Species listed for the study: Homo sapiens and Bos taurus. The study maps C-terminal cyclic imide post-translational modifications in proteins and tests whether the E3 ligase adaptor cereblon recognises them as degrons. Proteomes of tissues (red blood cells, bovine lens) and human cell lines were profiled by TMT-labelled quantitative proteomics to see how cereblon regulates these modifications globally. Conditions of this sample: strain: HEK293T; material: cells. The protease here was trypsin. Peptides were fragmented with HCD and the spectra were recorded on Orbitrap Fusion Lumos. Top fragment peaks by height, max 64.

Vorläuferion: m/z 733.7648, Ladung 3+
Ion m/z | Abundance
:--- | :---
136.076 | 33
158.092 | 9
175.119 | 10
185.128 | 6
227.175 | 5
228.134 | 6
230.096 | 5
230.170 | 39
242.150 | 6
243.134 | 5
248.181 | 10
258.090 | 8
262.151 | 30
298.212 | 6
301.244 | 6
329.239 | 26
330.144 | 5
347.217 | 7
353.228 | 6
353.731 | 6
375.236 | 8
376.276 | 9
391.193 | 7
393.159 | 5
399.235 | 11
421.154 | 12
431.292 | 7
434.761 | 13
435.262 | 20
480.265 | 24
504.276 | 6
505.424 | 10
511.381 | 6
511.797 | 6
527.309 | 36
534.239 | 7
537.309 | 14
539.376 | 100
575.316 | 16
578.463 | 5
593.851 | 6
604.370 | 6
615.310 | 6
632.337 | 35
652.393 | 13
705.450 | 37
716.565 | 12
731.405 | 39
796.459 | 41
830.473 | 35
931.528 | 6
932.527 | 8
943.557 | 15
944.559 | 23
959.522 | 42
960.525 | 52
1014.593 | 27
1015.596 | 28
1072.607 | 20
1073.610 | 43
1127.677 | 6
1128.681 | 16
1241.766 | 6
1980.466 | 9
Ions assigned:
- 175.119: y1
- 262.151: y2
- 391.193: y3
- 504.276: y4
- 575.316: y5
- 632.337: y6
- 731.405: y7
- 830.473: y8
- 943.557: y9
- 1014.593: y10
- 1127.677: y11
- 329.239: b1
- 539.376: b3
- 796.459: b5
- 959.522: b6
- 1072.607: b7
- 158.092: y1-NH3
- 615.310: y6-NH3
- 301.244: a1
- 511.381: a3
- 931.528: a6
- 185.128: internal IA
- 227.175: internal LI
- 228.134: internal VGA
- 230.096: internal PC[Carbamidomethyl]-CO
- 242.150: internal GAL
- 243.134: internal LE
- 258.090: internal PC[Carbamidomethyl]
- 298.212: internal LIA
- 421.154: internal PC[Carbamidomethyl]Y
- 534.239: internal IPC[Carbamidomethyl]Y
- 136.076: immonium Y
- 230.170: whole tag
- 1015.596: y10 M+1
Leading candidate: [TMT6plex]-VPIPC[Carbamidomethyl]YLIALVVGALESR
Estimated confidence: firm
Error: +1.2 ppm | Matched intensity: 60% | Bonds covered: 15 of 17 | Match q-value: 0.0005 | Precursor neutral mass: 2198.273 Da